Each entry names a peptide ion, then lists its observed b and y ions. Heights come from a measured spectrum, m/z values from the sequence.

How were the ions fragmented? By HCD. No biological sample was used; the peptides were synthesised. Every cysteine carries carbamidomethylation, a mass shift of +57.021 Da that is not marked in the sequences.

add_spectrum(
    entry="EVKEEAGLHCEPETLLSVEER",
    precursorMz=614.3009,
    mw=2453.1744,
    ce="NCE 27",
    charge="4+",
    masses=[619.30,732.39,805.36,861.90,433.20,532.27,754.84,366.70,641.79,304.16,537.24,845.47,175.12,229.12,266.64,743.36,856.44,918.45,690.32,946.52,1282.57,503.56,590.29,641.64],
    heights=[100,42,42,28,25,24,19,10,10,8,6,6,4,3,3,3,3,3,2,2,2,1,1,1],
    assignment=["y5","y6","b14^2","b15^2","y3","y4","b13^2","y6^2","b11^2","y2","b14^3","y7","y1","b2","y4^2","b7","b8","b16^2","b12^2","y8","b11","b13^3","y15^3","b17^3"]
)

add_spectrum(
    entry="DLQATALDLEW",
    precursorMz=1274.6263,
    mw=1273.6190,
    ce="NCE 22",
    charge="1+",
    masses=[1070.54,941.49,713.38,828.41,600.30,529.26,847.42,428.21,675.33,746.37,918.46,357.18,1046.52,562.25],
    heights=[100,79,61,58,35,13,11,9,7,7,6,4,4,1],
    assignment=["b10","b9","b7","b8","b6","b5","y7","b4","y5","y6","y8","b3","y9","y4"]
)

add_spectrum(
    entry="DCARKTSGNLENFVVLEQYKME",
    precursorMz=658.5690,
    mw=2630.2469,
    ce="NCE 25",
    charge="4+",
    masses=[796.88,747.34,846.41,673.81,148.06,827.36,940.44,698.32,570.26,1039.51,531.59,902.95,279.10,407.20,470.73,828.74,498.56,564.61,602.31,449.54,967.48,520.26,1031.50,616.79,645.32,1113.04,349.66],
    heights=[100,99,93,56,45,43,31,30,28,26,18,17,16,16,15,13,10,10,9,8,8,7,7,5,5,5,3],
    assignment=["b14^2","b13^2","b15^2","b12^2","y1","y6","y7","y5","y4","y8","b14^3","b16^2","y2","y3","y7^2","b21^3","b13^3","b15^3","b16^3","b12^3","b17^2","y8^2","b18^2","b11^2","b17^3","b19^2","y5^2"]
)

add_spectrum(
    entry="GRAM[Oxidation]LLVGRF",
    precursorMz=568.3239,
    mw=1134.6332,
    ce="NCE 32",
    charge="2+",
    masses=[166.09,704.45,485.78,591.36,379.21,478.28,757.44,214.13,658.37,545.29,922.52,814.46,851.48,432.20],
    heights=[100,75,63,61,47,44,44,33,33,28,23,16,14,13],
    assignment=["y1","y6","b9^2","y5","y3","y4","b7","b2","b6","b5","y8","b8","y7","b4"]
)

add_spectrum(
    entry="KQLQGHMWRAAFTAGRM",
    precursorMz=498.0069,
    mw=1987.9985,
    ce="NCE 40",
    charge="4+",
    masses=[583.80,649.32,746.36,535.27,434.22,810.39,717.85,363.18,824.41,150.06,682.33,519.27,478.90,490.76,753.37,268.14,370.24,654.34,866.93,346.70,498.30,257.16,497.91,555.32,692.38,1009.50],
    heights=[100,84,52,44,40,37,21,19,18,16,16,15,11,11,10,6,6,6,6,5,5,3,3,3,3,3],
    assignment=["y10^2","y11^2","y13^2","y5","y4","y14^2","y12^2","y3","y8","y1","y6","b13^3","y12^3","y9^2","y7","y5^2","b3","b11^2","y15^2","b6^2","b4","b2","y13^3","b5","b6","b8"]
)

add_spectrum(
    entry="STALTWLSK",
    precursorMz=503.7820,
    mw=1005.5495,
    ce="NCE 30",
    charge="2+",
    masses=[818.48,634.36,747.44,189.09,147.11,234.14,533.31,260.12,347.23,373.21,460.27,919.52],
    heights=[100,55,50,40,23,23,17,13,13,2,2,2],
    assignment=["y7","y5","y6","b2","y1","y2","y4","b3","y3","b4","y8^2","y8"]
)

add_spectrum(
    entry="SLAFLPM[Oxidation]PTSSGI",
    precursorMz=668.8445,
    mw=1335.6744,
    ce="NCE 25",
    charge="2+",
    masses=[805.38,561.29,272.16,419.23,918.46,532.31,201.12,189.12,776.40,132.10,1205.59,276.16,363.19,708.32,1061.53,1148.57,629.37,1065.53],
    heights=[100,74,40,38,25,21,19,17,13,11,9,8,8,6,6,6,4,4],
    assignment=["y8","y6","b3","b4","y9","b5","b2","y2","b7","y1","b12","y3","y4","y7","b10","b11","b6","y10"]
)

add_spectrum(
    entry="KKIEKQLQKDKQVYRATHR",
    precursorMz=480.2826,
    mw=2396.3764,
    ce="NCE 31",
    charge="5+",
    masses=[129.10,548.31,515.78,451.75,175.12,579.83,676.71,637.34,701.39,591.00,633.69,402.22,510.61,714.40,386.89,467.93,765.42,314.21,499.32,620.37,627.42,378.24,456.62,425.23,484.26,684.42,821.96,257.20,370.28,312.18,320.69,344.19,413.23,434.78,498.81,696.08,562.86,755.48,885.99],
    heights=[100,80,65,64,44,44,36,35,35,30,30,20,18,17,15,15,14,12,12,12,11,9,9,8,6,6,6,5,5,3,3,3,3,3,3,3,2,2,2],
    assignment=["b2^2","y13^3","y8^2","y7^2","y1","y9^2","y16^3","y10^2","y11^2","y14^3","y15^3","y6^2","y12^3","y17^3","y9^3","y11^3","y12^2","b5^2","b4","b10^2","b5","b6^2","b11^3","y10^3","y4","b11^2","y13^2","b2","b3","y2","y5^2","y8^3","y3","b7^2","b8^2","b17^3","b9^2","b6","y14^2"]
)

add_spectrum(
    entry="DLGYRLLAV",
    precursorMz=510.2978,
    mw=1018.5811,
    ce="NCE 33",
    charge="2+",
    masses=[791.48,831.47,118.09,189.12,902.51,229.12,718.39,605.30,734.46,571.39,286.14,359.70],
    heights=[100,19,17,17,15,13,13,9,9,6,3,1],
    assignment=["y7","b7","y1","y2","b8","b2","b6","b5","y6","y5","b3","b6^2"]
)

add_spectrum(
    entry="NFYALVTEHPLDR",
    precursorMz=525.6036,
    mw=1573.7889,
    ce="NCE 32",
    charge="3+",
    masses=[867.43,500.28,575.81,483.75,637.34,540.30,966.50,434.22,657.35,262.12,766.38,175.12,425.18,319.17,1079.58,250.65,383.70,1150.62,290.15,403.23,496.22,730.88],
    heights=[100,90,57,53,53,48,42,41,39,31,27,24,20,15,14,6,5,4,3,3,3,3],
    assignment=["y7","y4","y10^2","y8^2","y5","y9^2","y8","y7^2","y11^2","b2","y6","y1","b3","y5^2","y9","y4^2","y6^2","y10","y2","y3","b4","y12^2"]
)

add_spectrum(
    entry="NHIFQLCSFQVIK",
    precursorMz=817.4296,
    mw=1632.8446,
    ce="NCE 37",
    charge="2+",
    masses=[252.11,365.19,147.11,260.20,640.32,1269.67,753.40,512.26,881.45,1000.47,359.27,913.43,377.21,487.32,634.39,721.42,994.54,1122.60,1382.75],
    heights=[100,38,16,13,11,10,8,7,7,5,3,3,2,2,2,2,2,2,2],
    assignment=["b2","b3","y1","y2","b5","y10","b6","b4","y7","b8","y3","b7","b6^2","y4","y5","y6","y8","y9","y11"]
)